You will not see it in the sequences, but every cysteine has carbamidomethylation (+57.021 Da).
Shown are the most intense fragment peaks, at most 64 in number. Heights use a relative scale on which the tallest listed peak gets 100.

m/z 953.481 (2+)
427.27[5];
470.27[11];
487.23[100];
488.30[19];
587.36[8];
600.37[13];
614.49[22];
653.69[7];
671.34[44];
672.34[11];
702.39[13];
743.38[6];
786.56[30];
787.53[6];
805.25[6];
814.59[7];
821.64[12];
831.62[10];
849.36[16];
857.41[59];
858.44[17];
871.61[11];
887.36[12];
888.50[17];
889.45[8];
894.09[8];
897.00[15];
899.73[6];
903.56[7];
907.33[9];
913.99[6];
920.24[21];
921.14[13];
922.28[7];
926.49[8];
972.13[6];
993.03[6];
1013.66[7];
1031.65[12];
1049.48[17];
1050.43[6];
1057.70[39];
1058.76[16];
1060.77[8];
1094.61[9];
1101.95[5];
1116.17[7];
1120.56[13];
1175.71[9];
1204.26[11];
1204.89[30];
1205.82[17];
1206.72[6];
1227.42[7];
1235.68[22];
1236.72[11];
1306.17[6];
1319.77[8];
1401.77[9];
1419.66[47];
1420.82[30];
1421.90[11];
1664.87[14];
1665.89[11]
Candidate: IKDETDFTVADAIPGSAR
Confidence: 99%
PTMs: none; Elemental formula: C82H132N22O30; Monoisotopic mass: 1904.9480 Da; Backbone bonds with an ion: 10 of 17; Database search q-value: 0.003; Termini: one end was not made by the enzyme
What each peak is:
427.27[5] unknown;
470.27[11] unknown;
487.23[100] y5;
488.30[19] y5 isotope;
587.36[8] b5;
600.37[13] y6;
614.49[22] unknown;
653.69[7] unknown;
671.34[44] y7;
672.34[11] y7 isotope;
702.39[13] b6;
743.38[6] unknown;
786.56[30] y8;
787.53[6] y8 isotope;
805.25[6] unknown;
814.59[7] unknown;
821.64[12] unknown;
831.62[10] unknown;
849.36[16] b7;
857.41[59] y9;
858.44[17] y9 isotope;
871.61[11] unknown;
887.36[12] unknown;
888.50[17] unknown;
889.45[8] unknown;
894.09[8] unknown;
897.00[15] y17^2;
899.73[6] unknown;
903.56[7] unknown;
907.33[9] unknown;
913.99[6] unknown;
920.24[21] unknown;
921.14[13] unknown;
922.28[7] unknown;
926.49[8] unknown;
972.13[6] unknown;
993.03[6] unknown;
1013.66[7] unknown;
1031.65[12] b9-H2O;
1049.48[17] b9;
1050.43[6] b9 isotope;
1057.70[39] y11;
1058.76[16] y11 isotope;
1060.77[8] unknown;
1094.61[9] unknown;
1101.95[5] unknown;
1116.17[7] unknown;
1120.56[13] b10;
1175.71[9] unknown;
1204.26[11] unknown;
1204.89[30] y12;
1205.82[17] y12 isotope;
1206.72[6] unknown;
1227.42[7] unknown;
1235.68[22] b11;
1236.72[11] b11 isotope;
1306.17[6] unknown;
1319.77[8] y13;
1401.77[9] b13-H2O;
1419.66[47] b13;
1420.82[30] unknown;
1421.90[11] unknown;
1664.87[14] y16;
1665.89[11] y16 isotope

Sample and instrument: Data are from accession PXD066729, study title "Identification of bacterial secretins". Sample conditions: organism: Microcoleus autumnalis (Phormidium autumnale); material: cell envelope. enzyme=trypsin. Precursors were fragmented using CID; instrument: LTQ Orbitrap Elite. Expect fragment mass errors of up to 0.5 m/z.